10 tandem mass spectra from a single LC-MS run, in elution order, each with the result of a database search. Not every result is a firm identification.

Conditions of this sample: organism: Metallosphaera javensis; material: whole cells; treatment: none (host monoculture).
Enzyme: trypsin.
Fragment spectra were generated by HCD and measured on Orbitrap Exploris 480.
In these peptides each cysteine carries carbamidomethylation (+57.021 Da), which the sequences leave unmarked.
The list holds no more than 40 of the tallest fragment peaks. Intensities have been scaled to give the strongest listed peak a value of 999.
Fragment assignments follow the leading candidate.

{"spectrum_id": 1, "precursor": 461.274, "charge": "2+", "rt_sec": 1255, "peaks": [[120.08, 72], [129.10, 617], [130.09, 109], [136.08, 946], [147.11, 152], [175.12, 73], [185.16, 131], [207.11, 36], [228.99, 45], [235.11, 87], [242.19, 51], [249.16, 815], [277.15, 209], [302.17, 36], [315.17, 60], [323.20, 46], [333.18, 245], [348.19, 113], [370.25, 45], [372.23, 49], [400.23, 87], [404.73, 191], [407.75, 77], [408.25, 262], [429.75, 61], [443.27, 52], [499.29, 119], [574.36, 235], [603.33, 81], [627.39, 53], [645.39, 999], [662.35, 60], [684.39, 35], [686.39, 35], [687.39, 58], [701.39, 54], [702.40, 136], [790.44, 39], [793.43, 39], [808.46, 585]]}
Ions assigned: no assignments
Likeliest peptide: not identified

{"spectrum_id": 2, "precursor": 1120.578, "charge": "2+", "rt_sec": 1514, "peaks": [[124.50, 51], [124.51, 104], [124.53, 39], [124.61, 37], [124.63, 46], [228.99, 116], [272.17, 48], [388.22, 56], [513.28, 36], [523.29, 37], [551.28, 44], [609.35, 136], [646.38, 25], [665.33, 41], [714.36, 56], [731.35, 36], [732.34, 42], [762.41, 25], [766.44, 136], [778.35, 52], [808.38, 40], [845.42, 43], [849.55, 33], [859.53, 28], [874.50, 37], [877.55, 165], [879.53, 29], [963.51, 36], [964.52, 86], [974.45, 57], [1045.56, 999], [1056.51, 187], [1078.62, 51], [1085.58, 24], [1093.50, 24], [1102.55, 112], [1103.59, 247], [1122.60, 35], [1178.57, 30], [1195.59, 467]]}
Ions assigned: no assignments
Likeliest peptide: unknown

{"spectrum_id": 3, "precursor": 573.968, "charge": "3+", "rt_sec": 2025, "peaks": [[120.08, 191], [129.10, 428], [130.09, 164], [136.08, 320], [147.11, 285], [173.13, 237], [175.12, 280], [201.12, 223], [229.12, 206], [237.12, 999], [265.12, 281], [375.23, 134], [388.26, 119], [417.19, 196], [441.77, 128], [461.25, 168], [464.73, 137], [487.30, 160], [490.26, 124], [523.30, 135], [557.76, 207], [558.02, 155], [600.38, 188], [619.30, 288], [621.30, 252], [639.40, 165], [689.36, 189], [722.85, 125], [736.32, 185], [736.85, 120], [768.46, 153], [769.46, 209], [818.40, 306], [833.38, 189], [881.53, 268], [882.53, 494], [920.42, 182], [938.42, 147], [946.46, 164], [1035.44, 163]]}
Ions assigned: no assignments
Likeliest peptide: none found

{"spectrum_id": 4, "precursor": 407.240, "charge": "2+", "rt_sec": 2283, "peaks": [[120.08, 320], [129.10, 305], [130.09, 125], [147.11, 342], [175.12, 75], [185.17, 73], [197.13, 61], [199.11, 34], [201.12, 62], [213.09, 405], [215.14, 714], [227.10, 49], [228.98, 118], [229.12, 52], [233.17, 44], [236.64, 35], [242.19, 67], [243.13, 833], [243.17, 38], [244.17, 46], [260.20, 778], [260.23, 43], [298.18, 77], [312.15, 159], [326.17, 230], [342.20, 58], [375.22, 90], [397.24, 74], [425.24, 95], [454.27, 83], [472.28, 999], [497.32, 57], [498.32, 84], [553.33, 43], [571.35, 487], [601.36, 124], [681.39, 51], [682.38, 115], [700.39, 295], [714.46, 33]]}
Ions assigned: 147.11 is y(1) +K | 260.20 is y(2) +L | 375.22 is y(3) +D | 472.28 is y(4) +P | 236.64 is y(4)++ | 571.35 is y(5) +V | 700.39 is y(6) +E | 243.13 is b(2) +IE | 342.20 is b(3) +V | 129.10 is y(1)-H2O | 130.09 is y(1)-NH3 | 242.19 is y(2)-H2O | 454.27 is y(4)-H2O | 553.33 is y(5)-H2O | 682.38 is y(6)-H2O | 215.14 is a(2) | 197.13 is internal VP | 201.12 is internal EV-CO | 213.09 is internal PD | 229.12 is internal EV | 312.15 is internal VPD | 326.17 is internal EVP | 425.24 is internal VPDL
Likeliest peptide: IEVPDLK
Assignment confidence: 0.95

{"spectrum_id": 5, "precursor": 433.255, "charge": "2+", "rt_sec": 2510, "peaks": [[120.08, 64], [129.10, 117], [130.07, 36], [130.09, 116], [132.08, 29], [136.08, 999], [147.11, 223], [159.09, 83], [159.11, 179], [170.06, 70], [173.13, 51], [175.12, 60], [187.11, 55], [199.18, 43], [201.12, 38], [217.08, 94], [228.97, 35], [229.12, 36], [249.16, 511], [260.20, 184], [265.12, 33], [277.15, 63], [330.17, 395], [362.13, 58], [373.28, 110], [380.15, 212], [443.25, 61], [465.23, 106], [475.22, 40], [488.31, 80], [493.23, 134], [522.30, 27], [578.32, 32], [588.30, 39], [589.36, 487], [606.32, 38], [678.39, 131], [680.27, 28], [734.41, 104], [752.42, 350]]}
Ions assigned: 147.11 is y(1) +K | 260.20 is y(2) +I | 373.28 is y(3) +L | 488.31 is y(4) +D | 589.36 is y(5) +T | 752.42 is y(6) +Y | 277.15 is b(2) +LY | 493.23 is b(4) +TD | 606.32 is b(5) +L | 129.10 is y(1)-H2O | 130.09 is y(1)-NH3 | 734.41 is y(6)-H2O | 475.22 is b(4)-H2O | 588.30 is b(5)-H2O | 249.16 is a(2) | 465.23 is a(4) | 578.32 is a(5) | 201.12 is internal DL-CO | 217.08 is internal TD | 229.12 is internal DL | 265.12 is internal YT | 330.17 is internal TDL | 362.13 is internal YTD-H2O | 380.15 is internal YTD | 443.25 is internal TDLI | 136.08 is immonium Y
Likeliest peptide: LYTDLIK
Assignment confidence: 0.95

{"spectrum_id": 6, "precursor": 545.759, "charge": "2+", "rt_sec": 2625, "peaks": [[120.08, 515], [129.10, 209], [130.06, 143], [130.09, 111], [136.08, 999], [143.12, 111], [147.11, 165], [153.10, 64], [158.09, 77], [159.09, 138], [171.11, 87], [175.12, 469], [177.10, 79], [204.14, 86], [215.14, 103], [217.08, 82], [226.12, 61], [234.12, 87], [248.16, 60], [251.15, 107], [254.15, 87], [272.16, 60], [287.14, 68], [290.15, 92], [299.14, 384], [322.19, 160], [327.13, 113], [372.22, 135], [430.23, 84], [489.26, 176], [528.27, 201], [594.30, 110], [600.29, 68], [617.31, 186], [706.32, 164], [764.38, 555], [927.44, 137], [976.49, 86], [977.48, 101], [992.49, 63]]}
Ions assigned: 175.12 is y(1) +R | 489.26 is y(4) +GAW | 617.31 is y(5) +Q | 764.38 is y(6) +F | 927.44 is y(7) +Y | 327.13 is b(2) +YY | 158.09 is y(1)-NH3 | 600.29 is y(5)-NH3 | 299.14 is a(2) | 120.08 is immonium F | 136.08 is immonium Y | 159.09 is immonium W
Likeliest peptide: YYFQGAWR
Assignment confidence: 0.95

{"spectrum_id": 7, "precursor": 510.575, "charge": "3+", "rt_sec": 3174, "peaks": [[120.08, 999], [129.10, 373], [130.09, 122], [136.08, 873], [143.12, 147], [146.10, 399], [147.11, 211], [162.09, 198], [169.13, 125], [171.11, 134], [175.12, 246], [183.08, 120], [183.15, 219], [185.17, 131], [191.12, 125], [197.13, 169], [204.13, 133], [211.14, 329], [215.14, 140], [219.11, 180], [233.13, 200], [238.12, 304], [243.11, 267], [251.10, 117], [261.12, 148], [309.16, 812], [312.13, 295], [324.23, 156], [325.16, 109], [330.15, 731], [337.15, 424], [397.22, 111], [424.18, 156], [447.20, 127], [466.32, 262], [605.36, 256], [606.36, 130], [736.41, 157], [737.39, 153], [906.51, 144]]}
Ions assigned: no assignments
Likeliest peptide: no peptide assigned

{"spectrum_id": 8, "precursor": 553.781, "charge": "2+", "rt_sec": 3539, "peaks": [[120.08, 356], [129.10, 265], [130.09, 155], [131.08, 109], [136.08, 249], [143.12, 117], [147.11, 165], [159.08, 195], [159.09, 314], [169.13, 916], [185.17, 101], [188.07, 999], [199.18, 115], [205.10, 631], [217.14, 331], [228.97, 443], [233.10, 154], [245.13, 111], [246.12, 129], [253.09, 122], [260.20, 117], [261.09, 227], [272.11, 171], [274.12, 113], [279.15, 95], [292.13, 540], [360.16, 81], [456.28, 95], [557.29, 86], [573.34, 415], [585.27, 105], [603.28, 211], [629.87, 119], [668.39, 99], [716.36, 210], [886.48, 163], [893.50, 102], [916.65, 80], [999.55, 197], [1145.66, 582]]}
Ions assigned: 205.10 is y(1) +W | 292.13 is y(2) +S | 261.09 is b(2) +ME | 360.16 is b(3) +V | 603.28 is b(5) +KD | 716.36 is b(6) +I | 274.12 is y(2)-H2O | 585.27 is b(5)-H2O | 233.10 is a(2) | 456.28 is internal VKDI | 159.09 is immonium W
Likeliest peptide: MEVKDIVSW
Assignment confidence: 0.95

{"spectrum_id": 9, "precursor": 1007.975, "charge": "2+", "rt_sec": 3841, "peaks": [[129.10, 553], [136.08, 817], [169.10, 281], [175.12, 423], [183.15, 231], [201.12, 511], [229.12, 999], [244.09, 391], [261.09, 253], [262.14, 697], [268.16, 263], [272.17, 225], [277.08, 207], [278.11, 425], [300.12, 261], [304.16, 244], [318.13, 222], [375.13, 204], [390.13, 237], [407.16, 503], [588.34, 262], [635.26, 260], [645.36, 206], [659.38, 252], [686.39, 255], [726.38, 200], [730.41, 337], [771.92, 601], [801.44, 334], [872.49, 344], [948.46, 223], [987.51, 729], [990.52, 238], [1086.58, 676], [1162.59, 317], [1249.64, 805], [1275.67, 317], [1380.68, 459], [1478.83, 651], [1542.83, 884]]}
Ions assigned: no assignments
Likeliest peptide: no reliable match

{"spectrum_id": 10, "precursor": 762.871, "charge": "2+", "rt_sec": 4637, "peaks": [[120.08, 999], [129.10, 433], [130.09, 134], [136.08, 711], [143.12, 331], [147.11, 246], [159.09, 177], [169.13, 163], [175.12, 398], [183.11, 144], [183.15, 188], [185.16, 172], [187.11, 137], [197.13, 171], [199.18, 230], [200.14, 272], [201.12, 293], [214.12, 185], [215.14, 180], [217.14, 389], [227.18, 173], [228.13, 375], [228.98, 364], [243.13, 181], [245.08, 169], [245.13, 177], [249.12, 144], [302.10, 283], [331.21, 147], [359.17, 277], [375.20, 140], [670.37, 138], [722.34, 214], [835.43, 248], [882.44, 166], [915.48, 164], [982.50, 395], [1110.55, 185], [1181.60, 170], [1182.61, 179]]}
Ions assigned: no assignments
Likeliest peptide: unassigned